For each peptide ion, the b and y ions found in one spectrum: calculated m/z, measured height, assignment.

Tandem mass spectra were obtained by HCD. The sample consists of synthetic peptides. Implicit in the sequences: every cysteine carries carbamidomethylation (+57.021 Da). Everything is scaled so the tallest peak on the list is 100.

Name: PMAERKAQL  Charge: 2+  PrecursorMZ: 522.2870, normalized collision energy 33
132.102|6% "y1"
229.101|26% "b2"
260.160|4% "y2"
300.138|5% "b3"
392.710|5% "b7++"
456.740|28% "b8++"
459.293|5% "y4"
473.761|18% "y8++"
615.394|7% "y5"
713.376|10% "b6"
744.436|14% "y6"
784.413|15% "b7"
815.473|100% "y7"
946.514|74% "y8"

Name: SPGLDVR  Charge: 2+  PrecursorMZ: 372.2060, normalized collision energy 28
175.119|6% "y1"
185.092|15% "b2"
242.114|7% "b3"
274.187|76% "y2"
328.690|100% "y6++"
355.198|1% "b4"
389.214|13% "y3"
470.225|3% "b5"
502.298|9% "y4"
559.320|77% "y5"
656.373|7% "y6"

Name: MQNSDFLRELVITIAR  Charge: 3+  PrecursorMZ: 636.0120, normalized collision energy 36
175.119|18% "y1"
246.156|2% "y2"
260.106|15% "b2"
359.240|5% "y3"
374.149|2% "b3"
460.288|13% "y4"
535.838|2% "y9++"
573.372|19% "y5"
592.380|5% "y10++"
665.914|40% "y11++"
672.440|13% "y6"
723.427|10% "y12++"
766.943|21% "y13++"
785.524|4% "y7"
823.965|100% "y14++"
887.994|24% "y15++"
914.567|9% "y8"

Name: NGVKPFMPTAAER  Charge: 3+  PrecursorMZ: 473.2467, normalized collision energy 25
172.072|6% "b2"
175.119|6% "y1"
223.622|1% "y4++"
271.140|12% "b3"
304.162|2% "y2"
322.182|2% "b6++"
322.672|73% "y6++"
375.199|11% "y3"
387.702|3% "b7++"
446.236|30% "y4"
510.253|2% "y9++"
547.283|33% "y5"
574.300|4% "y10++"
643.356|58% "b6"
644.336|100% "y6"
652.345|3% "y12++"
774.397|37% "b7"
1019.498|4% "y9"

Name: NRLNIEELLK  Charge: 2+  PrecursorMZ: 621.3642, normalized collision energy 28
147.113|64% "y1"
260.197|46% "y2"
271.151|6% "b2"
370.706|10% "b6++"
373.281|21% "y3"
384.235|2% "b3"
435.227|34% "b7++"
491.769|15% "b8++"
498.278|5% "b4"
502.324|18% "y4"
548.311|4% "b9++"
611.362|15% "b5"
631.366|6% "y5"
740.405|29% "b6"
744.450|3% "y6"
858.493|5% "y7"
869.448|95% "b7"
971.577|9% "y8"
982.532|100% "b8"
1095.616|71% "b9"

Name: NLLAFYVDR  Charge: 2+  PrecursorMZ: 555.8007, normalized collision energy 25
175.119|5% "y1"
228.134|50% "b2"
290.146|2% "y2"
341.218|42% "b3"
350.177|2% "y5++"
389.214|5% "y3"
412.255|10% "b4"
442.237|3% "y7++"
552.278|17% "y4"
559.324|2% "b5"
699.346|45% "y5"
770.383|100% "y6"
883.467|94% "y7"

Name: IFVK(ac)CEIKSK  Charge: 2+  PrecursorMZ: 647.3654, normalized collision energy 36
147.113|26% "y1"
234.145|54% "y2"
261.160|98% "b2"
360.228|4% "b3"
362.240|50% "y3"
467.755|27% "y7++"
475.324|20% "y4"
517.289|27% "y8++"
590.823|18% "y9++"
604.366|15% "y5"
764.397|79% "y6"
819.407|7% "b6"
934.503|100% "y7"
1033.571|72% "y8"
1180.639|17% "y9"

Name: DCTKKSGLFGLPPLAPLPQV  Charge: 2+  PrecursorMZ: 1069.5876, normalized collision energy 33
246.145|7% "y2"
276.065|3% "b2"
343.198|100% "y3"
377.113|2% "b3"
456.282|3% "y4"
553.334|18% "y5"
624.372|5% "y6"
633.302|4% "b5"
652.837|3% "b12++"
701.363|2% "b13++"
757.905|2% "b14++"
834.508|2% "y8"
841.950|2% "b16++"
890.440|2% "b8"
931.561|30% "y9"
1011.048|2% "b19++"
1012.074|5% "y19++"
1037.508|3% "b9"
1094.530|2% "b10"
1207.614|23% "b11"
1304.667|2% "b12"